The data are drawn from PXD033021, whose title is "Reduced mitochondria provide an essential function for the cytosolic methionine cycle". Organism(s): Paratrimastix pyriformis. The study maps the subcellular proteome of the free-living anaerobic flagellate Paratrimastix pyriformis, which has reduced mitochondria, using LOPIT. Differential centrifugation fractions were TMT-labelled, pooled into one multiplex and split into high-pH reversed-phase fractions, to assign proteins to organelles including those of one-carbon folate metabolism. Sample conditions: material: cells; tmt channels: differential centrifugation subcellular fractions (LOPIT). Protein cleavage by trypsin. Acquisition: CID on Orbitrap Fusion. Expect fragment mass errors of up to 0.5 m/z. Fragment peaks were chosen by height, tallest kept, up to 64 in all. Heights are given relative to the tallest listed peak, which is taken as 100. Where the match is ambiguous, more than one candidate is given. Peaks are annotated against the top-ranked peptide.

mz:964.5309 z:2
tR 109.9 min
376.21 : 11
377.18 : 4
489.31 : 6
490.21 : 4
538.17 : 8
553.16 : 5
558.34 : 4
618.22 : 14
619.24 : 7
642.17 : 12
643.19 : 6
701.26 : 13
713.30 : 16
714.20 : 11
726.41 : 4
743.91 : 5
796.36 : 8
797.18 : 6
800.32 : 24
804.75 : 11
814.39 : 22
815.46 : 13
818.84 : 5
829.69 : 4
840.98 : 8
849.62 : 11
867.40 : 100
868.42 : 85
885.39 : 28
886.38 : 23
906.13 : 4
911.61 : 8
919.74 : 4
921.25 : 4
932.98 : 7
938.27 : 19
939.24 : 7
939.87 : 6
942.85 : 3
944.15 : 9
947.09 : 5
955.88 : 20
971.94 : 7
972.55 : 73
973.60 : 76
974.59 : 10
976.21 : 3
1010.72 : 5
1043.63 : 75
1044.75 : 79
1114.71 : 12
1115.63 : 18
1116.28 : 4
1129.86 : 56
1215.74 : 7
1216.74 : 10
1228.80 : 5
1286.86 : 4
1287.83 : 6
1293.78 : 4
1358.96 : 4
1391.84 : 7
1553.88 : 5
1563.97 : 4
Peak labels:
376.21: y1 +K(tmt)
489.31: y2 +I
618.22: y3 +E
972.55: y7
1043.63: y8 +A
1114.71: y9 +A
1215.74: y10 +T
1286.86: y11 +A
849.62: y16(2+)
642.17: b7
713.30: b8 +A
814.39: b9 +T
885.39: b10 +A
553.16: b6-H2O
796.36: b9-H2O
867.40: b10-H2O
377.18: y1 isotope
619.24: y3 isotope
643.19: b7 isotope
815.46: b9 isotope
Candidates:
* (ac)-STPATAAATAAPASVEIK(tmt) [confident, 99%]
Mods: acetylation on the N-terminus and a TMT 6/10/11-plex tag on K18
Elemental formula: C81[13C]4H143N20[15N]O29
Precursor error: +0.4 ppm
Explained intensity: 41%
Bond coverage: 9 of 17
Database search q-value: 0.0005
Protein match: dihydropyrimidine dehydrogenase (NADP(+)) (PAPYR_2780, A0ABQ8UP25)
Location: 2-19
Organism: Paratrimastix pyriformis